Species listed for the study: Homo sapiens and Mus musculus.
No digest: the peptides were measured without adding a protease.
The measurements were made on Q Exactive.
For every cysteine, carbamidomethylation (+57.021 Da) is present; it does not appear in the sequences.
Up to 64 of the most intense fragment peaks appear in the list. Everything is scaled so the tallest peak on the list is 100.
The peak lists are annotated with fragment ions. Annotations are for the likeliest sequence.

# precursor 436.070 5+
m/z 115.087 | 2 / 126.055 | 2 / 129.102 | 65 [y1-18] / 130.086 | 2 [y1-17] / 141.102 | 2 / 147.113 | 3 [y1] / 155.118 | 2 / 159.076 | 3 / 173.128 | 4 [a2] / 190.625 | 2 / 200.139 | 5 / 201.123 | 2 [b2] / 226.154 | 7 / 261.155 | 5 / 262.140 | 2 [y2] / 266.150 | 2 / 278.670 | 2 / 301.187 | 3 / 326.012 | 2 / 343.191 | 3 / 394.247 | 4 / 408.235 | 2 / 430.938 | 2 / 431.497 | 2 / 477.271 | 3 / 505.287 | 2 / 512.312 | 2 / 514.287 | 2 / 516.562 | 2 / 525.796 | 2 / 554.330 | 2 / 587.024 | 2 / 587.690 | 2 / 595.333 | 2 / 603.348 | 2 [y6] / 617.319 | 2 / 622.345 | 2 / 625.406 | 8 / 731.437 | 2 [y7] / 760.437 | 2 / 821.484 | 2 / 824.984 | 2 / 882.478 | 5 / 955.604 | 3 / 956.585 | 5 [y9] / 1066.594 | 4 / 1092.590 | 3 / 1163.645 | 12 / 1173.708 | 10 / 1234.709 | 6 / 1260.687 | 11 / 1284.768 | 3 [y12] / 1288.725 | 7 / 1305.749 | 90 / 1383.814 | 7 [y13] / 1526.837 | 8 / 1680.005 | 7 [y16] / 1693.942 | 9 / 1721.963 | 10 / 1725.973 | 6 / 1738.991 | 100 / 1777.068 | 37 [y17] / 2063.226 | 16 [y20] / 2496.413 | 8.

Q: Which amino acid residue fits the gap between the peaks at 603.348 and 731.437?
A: They sit 128.089 apart, and that matches lysine (K) (residue mass 128.095).

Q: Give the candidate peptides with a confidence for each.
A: LSAKPPAKVEAKPKKAAAKDK
P(correct): 99%

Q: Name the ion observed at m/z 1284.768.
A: m/z 1284.768 is y12: the last 12 residues (EAKPKKAAAKDK), charge 1+.

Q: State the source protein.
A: Non-histone chromosomal protein HMG-14 (HMGN1, P05114, Homo sapiens), residues 24 to 44.

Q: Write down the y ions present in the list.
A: y1, y2, y6, y7, y9, y12, y13, y16, y17 and y20.

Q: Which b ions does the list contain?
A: b2.